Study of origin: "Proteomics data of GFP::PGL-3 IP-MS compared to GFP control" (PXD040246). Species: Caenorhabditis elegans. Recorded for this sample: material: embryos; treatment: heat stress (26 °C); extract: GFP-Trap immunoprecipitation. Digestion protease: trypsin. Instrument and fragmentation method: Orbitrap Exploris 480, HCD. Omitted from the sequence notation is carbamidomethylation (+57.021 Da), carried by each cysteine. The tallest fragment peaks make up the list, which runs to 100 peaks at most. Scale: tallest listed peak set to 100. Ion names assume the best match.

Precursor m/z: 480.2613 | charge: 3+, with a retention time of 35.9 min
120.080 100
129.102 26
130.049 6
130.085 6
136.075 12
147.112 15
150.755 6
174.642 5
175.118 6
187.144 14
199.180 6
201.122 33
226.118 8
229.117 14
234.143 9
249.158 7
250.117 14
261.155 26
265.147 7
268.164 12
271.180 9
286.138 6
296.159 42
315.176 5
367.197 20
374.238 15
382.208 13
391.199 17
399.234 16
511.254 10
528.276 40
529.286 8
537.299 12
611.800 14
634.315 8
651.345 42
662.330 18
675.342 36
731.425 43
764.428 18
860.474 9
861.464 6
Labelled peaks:
147.11	y1 +K
261.16	y2 +N
374.24	y3 +L
537.30	y4 +Y
651.35	y5 +N
764.43	y6 +I
399.23	b4
528.28	b5 +E
675.34	b6 +F
129.10	y1-H2O
130.09	y1-NH3
634.32	y5-NH3
382.21	b4-NH3
511.25	b5-NH3
391.20	int(INY)
120.08	imm F
136.08	imm Y
Best hit: KAAQEFINYLNK
Confidence: almost certain, 99%
Elemental formula: C66H103N17O19 | Calculated monoisotopic mass: 1437.7616 Da | Mass error: +0.3 ppm | Matched intensity: 56% | Cleavages seen: 8 of 11 | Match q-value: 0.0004 | Neutral mass: 1437.762 Da | Order taken from the database: K1-Q4